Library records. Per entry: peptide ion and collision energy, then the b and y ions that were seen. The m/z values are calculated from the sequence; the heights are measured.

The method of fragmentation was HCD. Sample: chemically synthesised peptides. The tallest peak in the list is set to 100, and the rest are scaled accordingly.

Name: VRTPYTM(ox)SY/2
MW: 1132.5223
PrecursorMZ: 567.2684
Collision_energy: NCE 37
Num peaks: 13
182.081 100 y1+
227.642 2 b4++
256.177 19 b2+
269.113 78 y2+
357.224 23 b3+
359.698 6 b6++
416.149 4 y3+
433.215 4 b7++
454.277 2 b4+
617.341 60 b5+
718.388 49 b6+
865.424 20 b7+
952.456 8 b8+

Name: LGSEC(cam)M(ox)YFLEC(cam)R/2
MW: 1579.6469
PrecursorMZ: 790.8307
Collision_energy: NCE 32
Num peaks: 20
171.113 25 b2+
175.119 25 y1+
258.145 20 b3+
335.150 78 y2+
387.187 8 b4+
464.192 63 y3+
517.725 3 y7++
547.218 3 b5+
577.276 83 y4+
597.741 19 y8++
662.262 2 y9++
694.253 2 b6+
724.345 92 y5+
887.408 100 y6+
1004.385 2 b8+
1034.443 31 y7+
1194.474 31 y8+
1323.517 6 y9+
1410.549 5 y10+
1467.570 7 y11+

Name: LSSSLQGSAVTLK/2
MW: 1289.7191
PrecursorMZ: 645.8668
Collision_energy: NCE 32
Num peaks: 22
147.113 17 y1+
201.123 36 b2+
260.197 10 y2+
288.155 5 b3+
361.245 30 y3+
375.187 10 b4+
402.235 6 y8++
458.777 6 y9++
460.313 6 y4+
488.271 4 b5+
502.293 1 y10++
531.350 8 y5+
545.809 1 y11++
616.330 2 b6+
618.382 13 y6+
675.404 100 y7+
803.462 71 y8+
831.421 2 b9+
916.546 28 y9+
1003.578 24 y10+
1090.610 31 y11+
1177.642 18 y12+

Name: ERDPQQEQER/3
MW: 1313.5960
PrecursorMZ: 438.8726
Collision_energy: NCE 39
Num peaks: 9
175.119 94 y1+
286.151 17 b2+
304.162 18 y2+
401.178 100 b3+
432.220 62 y3+
498.231 11 b4+
561.263 51 y4+
626.289 32 b5+
689.321 36 y5+

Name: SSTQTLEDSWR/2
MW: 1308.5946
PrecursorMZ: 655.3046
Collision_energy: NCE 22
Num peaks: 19
175.071 14 b2+
175.119 12 y1+
276.119 6 b3+
361.198 12 y2+
404.178 22 b4+
448.230 22 y3+
505.225 29 b5+
517.749 25 y8++
563.257 49 y4+
568.273 86 y9++
611.789 6 y10++
618.309 18 b6+
692.300 100 y5+
747.352 8 b7+
805.384 75 y6+
862.379 4 b8+
906.432 100 y7+
1034.490 25 y8+
1135.538 10 y9+

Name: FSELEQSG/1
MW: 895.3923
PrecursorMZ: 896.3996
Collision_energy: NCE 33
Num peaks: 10
163.071 25 y2+
235.108 42 b2+
291.130 25 y3+
364.150 100 b3+
420.173 4 y4+
477.234 41 b4+
533.257 4 y5+
606.277 20 b5+
734.336 4 b6+
821.368 3 b7+

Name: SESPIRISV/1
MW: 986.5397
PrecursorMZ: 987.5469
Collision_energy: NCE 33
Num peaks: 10
217.082 5 b2+
304.114 6 b3+
401.167 7 b4+
474.303 4 y4+
514.251 5 b5+
670.352 34 b6+
684.440 13 y6+
771.472 100 y7+
783.436 5 b7+
870.468 11 b8+

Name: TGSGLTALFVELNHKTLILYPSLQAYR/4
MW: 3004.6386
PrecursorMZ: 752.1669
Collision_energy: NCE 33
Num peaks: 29
159.076 19 b2+
175.119 10 y1+
246.108 5 b3+
303.130 4 b4+
338.182 4 y2+
409.219 10 y3+
416.214 5 b5+
417.727 35 y7++
499.259 8 y8++
517.262 1 b6+
537.278 15 y4+
588.299 4 b7+
650.362 14 y5+
701.383 4 b8+
737.394 28 y6+
834.447 100 y7+
835.449 43 b16++
848.451 2 b9+
891.991 1 b17++
965.549 2 y16++
997.510 20 y8+
1079.605 3 y18++
1110.594 10 y9+
1153.139 2 y19++
1209.681 2 y20++
1223.678 3 y10+
1295.723 1 y22++
1336.762 1 y11+
1437.810 3 y12+